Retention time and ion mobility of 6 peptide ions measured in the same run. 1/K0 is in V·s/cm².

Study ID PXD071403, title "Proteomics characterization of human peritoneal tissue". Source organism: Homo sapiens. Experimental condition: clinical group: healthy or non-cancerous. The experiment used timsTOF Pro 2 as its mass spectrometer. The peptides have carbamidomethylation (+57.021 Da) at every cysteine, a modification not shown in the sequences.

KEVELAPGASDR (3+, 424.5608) RT 7.6 min; 1/K0 = 0.747
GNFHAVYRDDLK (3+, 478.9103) RT 10.2 min; 1/K0 = 0.747
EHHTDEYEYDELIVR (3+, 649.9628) RT 19.2 min; 1/K0 = 0.792
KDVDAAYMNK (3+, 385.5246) RT 7.2 min; 1/K0 = 0.715
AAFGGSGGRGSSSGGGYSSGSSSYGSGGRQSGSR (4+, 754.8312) RT 7.6 min; 1/K0 = 0.912
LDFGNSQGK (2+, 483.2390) RT 10.2 min; 1/K0 = 0.787